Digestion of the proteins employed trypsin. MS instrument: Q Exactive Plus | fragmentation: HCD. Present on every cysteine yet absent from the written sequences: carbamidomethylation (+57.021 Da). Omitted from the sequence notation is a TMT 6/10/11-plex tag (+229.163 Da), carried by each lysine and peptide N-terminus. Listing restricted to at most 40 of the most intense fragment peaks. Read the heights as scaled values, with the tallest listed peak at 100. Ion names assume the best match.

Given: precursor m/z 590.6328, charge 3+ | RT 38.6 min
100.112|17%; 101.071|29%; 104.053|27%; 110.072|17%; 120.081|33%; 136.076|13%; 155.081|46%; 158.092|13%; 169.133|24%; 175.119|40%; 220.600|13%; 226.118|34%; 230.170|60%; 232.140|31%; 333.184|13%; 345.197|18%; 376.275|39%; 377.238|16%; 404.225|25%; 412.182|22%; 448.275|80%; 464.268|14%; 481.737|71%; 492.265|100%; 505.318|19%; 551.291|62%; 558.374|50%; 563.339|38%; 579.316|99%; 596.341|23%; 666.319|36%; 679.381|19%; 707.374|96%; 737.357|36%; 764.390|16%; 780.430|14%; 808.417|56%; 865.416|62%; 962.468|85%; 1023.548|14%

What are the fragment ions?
[(101.071, "imm(Q)"), (104.053, "imm(M)"), (120.081, "imm(F)"), (155.081, "int. PG"), (158.092, "y1-NH3"), (175.119, "y1"), (226.118, "int. PGA"), (230.170, "cleaved tag"), (333.184, "y3"), (377.238, "b1"), (404.225, "y4"), (412.182, "int. PGAAD"), (448.275, "b2"), (481.737, "y10 2+"), (551.291, "y5"), (579.316, "b3"), (666.319, "y6"), (679.381, "a4"), (707.374, "b4"), (737.357, "y7"), (780.430, "a5"), (808.417, "b5"), (865.416, "y9"), (962.468, "y10")]

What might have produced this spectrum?
FAMQTPGAADFAASR
Match confidence: 99%

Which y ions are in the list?
y1, y3, y4, y5, y6, y7, y9 and y10.